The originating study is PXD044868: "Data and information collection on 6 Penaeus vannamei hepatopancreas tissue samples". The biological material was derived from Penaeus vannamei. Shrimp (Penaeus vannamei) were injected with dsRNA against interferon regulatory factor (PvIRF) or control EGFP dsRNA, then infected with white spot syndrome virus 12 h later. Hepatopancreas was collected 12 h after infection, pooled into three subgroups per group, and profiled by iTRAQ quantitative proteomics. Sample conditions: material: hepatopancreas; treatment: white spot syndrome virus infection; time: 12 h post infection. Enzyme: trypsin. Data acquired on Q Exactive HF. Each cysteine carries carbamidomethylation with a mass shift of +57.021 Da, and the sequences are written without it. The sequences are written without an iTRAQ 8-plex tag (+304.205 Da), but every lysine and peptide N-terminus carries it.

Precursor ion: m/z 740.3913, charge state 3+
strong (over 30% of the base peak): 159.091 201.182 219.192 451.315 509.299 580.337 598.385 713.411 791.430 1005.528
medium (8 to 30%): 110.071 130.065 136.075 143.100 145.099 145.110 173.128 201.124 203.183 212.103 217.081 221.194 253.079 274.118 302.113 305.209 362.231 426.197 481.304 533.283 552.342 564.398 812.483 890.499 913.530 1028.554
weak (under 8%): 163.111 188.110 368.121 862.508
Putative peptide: GFAPNVDWDTVDFK, almost certain
Modifications: only the fixed ones; Explained intensity: 74%; Residues whose order the peaks leave open: P4-N5
Assigned peaks: {"b3": 580.337, "imm(W)": 159.091, "y1": 451.315, "b7": 1005.528, "y3": 713.411, "y2": 598.385, "b2": 509.299, "b5": 791.430, "PNVD internal": 426.197, "PN internal": 212.103, "intact tag": 305.209, "DW internal": 302.113, "b6": 890.499, "b1": 362.231, "TV-CO internal": 173.128, "y4": 812.483, "a3": 552.342, "a2": 481.304, "DW-CO internal": 274.118, "y5": 913.530, "DT internal": 217.081, "y6": 1028.554, "TV internal": 201.124, "a6": 862.508}